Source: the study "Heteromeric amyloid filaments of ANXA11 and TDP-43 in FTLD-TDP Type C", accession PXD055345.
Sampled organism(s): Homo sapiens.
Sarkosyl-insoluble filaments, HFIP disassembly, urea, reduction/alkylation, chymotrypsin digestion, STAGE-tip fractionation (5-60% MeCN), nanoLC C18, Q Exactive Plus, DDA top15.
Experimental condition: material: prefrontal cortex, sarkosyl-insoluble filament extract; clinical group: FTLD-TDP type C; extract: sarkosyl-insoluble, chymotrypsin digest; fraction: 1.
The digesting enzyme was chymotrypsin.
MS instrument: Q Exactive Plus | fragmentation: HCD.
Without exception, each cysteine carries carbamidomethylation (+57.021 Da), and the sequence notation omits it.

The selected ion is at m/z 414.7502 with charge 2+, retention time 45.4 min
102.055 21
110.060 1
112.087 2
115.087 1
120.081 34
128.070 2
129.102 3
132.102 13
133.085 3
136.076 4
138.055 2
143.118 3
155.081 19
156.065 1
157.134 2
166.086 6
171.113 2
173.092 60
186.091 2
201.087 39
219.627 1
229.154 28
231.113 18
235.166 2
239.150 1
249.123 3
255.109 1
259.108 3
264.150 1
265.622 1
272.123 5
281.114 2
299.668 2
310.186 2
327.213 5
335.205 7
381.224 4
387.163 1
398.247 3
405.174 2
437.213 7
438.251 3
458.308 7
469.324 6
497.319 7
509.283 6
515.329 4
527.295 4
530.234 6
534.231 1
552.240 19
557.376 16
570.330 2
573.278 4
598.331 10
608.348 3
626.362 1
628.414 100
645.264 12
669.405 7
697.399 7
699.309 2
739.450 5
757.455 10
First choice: AEAVRAVL (prob. 0.98)
Mods: none | Formula: C36H65N11O11 | Theoretical neutral mass: 827.4865 Da | Precursor error: -0.8 ppm | Bond coverage: 7 of 7 | Source protein: Rho-related GTP-binding protein RhoG (RHOG, P84095) | Precursor neutral mass: 827.486 Da | Order taken from the database: none
Ions assigned:
102.055 21 imm. E
110.060 1 ?
112.087 2 imm. R-NH3
115.087 1 ?
120.081 34 ?
128.070 2 ?
129.102 3 ?
132.102 13 y1
133.085 3 ?
136.076 4 ?
138.055 2 ?
143.118 3 internal AV-CO
155.081 19 ?
156.065 1 ?
157.134 2 ?
166.086 6 ?
171.113 2 internal AV
173.092 60 a2
186.091 2 ?
201.087 39 b2
219.627 1 ?
229.154 28 ?
231.113 18 ?
235.166 2 ?
239.150 1 ?
249.123 3 ?
255.109 1 ?
259.108 3 ?
264.150 1 b5²⁺
265.622 1 ?
272.123 5 b3
281.114 2 ?
299.668 2 b6²⁺
310.186 2 ?
327.213 5 internal AVR
335.205 7 ?
381.224 4 ?
387.163 1 ?
398.247 3 ?
405.174 2 ?
437.213 7 ?
438.251 3 ?
458.308 7 y4
469.324 6 ?
497.319 7 ?
509.283 6 b5-H2O
515.329 4 ?
527.295 4 b5
530.234 6 ?
534.231 1 ?
552.240 19 ?
557.376 16 y5
570.330 2 ?
573.278 4 ?
598.331 10 b6
608.348 3 ?
626.362 1 ?
628.414 100 y6
645.264 12 ?
669.405 7 a7
697.399 7 b7
699.309 2 ?
739.450 5 y7-H2O
757.455 10 y7